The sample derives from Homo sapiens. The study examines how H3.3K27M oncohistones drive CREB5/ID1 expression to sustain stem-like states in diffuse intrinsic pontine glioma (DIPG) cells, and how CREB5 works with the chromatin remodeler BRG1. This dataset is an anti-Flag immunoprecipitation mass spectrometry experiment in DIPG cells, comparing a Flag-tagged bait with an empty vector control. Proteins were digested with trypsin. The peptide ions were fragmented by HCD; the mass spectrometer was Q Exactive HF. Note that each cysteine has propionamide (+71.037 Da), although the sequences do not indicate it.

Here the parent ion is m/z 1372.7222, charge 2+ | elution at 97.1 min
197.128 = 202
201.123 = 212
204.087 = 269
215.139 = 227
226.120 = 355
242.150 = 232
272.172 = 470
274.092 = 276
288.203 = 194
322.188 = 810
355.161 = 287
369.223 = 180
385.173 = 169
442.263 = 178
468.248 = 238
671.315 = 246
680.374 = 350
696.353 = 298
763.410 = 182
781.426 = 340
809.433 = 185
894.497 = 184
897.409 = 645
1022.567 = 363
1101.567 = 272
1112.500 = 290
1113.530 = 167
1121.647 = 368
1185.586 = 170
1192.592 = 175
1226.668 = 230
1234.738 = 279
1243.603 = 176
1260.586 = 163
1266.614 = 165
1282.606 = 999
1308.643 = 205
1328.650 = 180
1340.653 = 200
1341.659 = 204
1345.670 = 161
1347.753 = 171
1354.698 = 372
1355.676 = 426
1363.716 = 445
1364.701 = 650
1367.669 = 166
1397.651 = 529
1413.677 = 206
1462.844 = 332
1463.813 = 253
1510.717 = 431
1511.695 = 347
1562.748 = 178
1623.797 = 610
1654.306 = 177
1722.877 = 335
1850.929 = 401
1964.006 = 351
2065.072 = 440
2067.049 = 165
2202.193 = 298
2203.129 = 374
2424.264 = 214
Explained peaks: {"197.128": "internal-TL-H2O", "201.123": "internal-TV", "215.139": "internal-TL", "226.120": "internal-QP", "242.150": "b2", "322.188": "y2", "355.161": "internal-QPE", "671.315": "y5", "680.374": "b6", "763.410": "b7-H2O", "781.426": "b7", "894.497": "b8", "897.409": "y7", "1022.567": "b9", "1101.567": "y19++", "1112.500": "y9", "1121.647": "b10", "1282.606": "y11", "1363.716": "p-H2O++", "1397.651": "y12", "1462.844": "b13", "1510.717": "y13", "1623.797": "y14", "1722.877": "y15", "1850.929": "y16", "1964.006": "y17", "2065.072": "y18"}
Interpretation: LQTTVHTLQVIIDGLSQPESFDFR (confidence 99%)
Calculated monoisotopic mass: 2743.4181 Da | Error: +4.3 ppm | Explained intensity: 54% | Cleavages seen: 14 of 23 | Protein's organism: Homo sapiens | Precursor neutral mass: 2743.430 Da | Order not fixed by the main ion series: L1-Q2, T3-V5, G14-L15, S16-Q17, P18-E19, S20-D22, F23-R24